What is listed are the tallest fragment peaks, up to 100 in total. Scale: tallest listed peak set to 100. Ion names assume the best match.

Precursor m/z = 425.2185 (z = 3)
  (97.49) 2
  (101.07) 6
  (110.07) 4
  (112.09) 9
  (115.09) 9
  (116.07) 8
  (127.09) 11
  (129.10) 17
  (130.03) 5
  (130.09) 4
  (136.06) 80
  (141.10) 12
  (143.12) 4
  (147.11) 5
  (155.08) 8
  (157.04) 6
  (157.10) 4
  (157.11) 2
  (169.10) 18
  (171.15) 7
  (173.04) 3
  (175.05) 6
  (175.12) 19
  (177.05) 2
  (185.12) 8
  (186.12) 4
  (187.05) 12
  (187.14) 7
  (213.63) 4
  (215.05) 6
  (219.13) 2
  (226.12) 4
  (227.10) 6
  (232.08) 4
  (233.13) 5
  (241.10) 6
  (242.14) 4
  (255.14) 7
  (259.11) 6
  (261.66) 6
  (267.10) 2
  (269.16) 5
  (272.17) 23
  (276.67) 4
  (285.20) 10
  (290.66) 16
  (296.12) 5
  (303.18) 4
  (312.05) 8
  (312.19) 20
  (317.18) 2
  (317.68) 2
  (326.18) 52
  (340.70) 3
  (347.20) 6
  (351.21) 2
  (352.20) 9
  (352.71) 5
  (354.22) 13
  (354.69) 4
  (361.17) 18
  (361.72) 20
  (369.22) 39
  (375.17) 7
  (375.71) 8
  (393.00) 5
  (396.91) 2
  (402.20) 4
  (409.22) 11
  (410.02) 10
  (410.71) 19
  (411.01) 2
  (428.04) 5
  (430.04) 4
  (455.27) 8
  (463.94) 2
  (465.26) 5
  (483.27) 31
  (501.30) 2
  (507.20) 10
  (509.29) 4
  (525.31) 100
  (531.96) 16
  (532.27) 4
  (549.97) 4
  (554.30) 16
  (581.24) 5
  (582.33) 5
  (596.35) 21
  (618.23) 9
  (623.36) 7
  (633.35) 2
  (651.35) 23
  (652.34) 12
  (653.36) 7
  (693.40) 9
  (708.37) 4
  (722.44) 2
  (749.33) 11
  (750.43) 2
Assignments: 175.12: y1 +R; 272.17: y2 +P; 369.22: y3 +P; 185.12: y3^2; 213.63: y4^2 +G; 525.31: y5 +V; 596.35: y6 +A; 693.40: y7 +P; 347.20: y7^2; 285.20: b2 +RK; 581.24: b4 +S(+79.97)E; 749.33: b6 +PA; 375.17: b6^2; 157.11: y1-H2O; 255.14: y2-NH3; 351.21: y3-H2O; 352.20: y3-NH3; 409.22: y4-NH3; 354.22: b3-H3PO4; 483.27: b4-H3PO4; 242.14: b4-H3PO4^2; 290.66: b5-H3PO4^2; 651.35: b6-H3PO4; 326.18: b6-H3PO4^2; 750.43: b7-H3PO4; 375.71: b7-H3PO4^2; 127.09: int. GP-CO; 129.10: int. VG-CO; 141.10: int. PA-CO; 155.08: int. GP; 157.10: int. VG; 169.10: int. PA; 227.10: int. EP; 112.09: imm(R-NH3)
Top candidate: RKS(+79.97)EPAVGPPR [secure, 99%]
Modified residues: phosphorylation on S3 | Molecular formula: C51H89N18O18P | Precursor error: -0.2 ppm | Explained intensity: 52% | Backbone bonds with an ion: 8 of 10 | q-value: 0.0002 | Stretches of unproven order: R1-K2, S3-E4

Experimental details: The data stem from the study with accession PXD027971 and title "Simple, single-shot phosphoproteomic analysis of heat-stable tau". The study covers Macaca mulatta and Rattus norvegicus. Heat-stable (boiled, high salt, beta-mercaptoethanol) brain lysate; DTT or TCEP reduction, iodoacetamide alkylation, trypsin digestion, C18 desalting; total or TiO2-enriched phosphopeptides; nanoAcquity C18 140 min gradient, Q Exactive Plus, top-20 DDA HCD. Experimental condition: material: dorsolateral prefrontal cortex; time: 25.3 years of age; age group: aged; extract: heat-stable fraction, TiO2 phosphopeptide enrichment. The sample was digested using trypsin.